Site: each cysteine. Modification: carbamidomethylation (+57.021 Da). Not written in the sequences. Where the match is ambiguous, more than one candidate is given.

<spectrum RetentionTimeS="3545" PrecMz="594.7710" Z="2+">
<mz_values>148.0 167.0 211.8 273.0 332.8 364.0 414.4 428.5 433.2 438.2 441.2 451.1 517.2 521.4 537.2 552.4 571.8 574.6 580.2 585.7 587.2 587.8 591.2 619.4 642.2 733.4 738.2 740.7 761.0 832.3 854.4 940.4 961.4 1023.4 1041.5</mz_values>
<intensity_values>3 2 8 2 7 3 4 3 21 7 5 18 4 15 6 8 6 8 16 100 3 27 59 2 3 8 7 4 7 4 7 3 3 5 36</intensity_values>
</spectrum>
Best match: KVEAYFSDTE
Reliability: high, 99%
Formula: C53H77N11O20
Calculated monoisotopic mass: 1187.5346 Da
Measured neutral mass: 1187.527 Da
Stretches of unproven order: K1-V2, A4-Y5
Identified fragments: 148.0 y1, 364.0 y3, 433.2 y4-H2O, 451.1 y4, 521.4 b9++, 580.2 y5-H2O, 585.7 parent-H2O++, 591.2 b5, 738.2 b6, 832.3 y7, 940.4 b8, 961.4 y8, 1023.4 b9-H2O, 1041.5 b9

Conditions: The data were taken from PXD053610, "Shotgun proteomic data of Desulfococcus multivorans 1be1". Biological source: Desulfococcus multivorans DSM 2059. Proteogenomic study of how Desulfobacteraceae sulfate-reducing bacteria achieve nutritional versatility. Desulfococcus multivorans 1be1 was grown on many single substrates (17 conditions), and whole-cell soluble proteomes from three biological replicates per substrate were profiled by shotgun LC-MS/MS to find substrate-specific and constitutive proteins. Conditions of this sample: strain: 1be1 (DSM 2059); material: cells; extract: whole-cell lysate, tryptic digest (soluble proteins, shotgun). Digestion enzyme: trypsin. The instrument was Bruker Daltonics amaZon series. Fragment masses are of low resolution, good to about 0.5 m/z.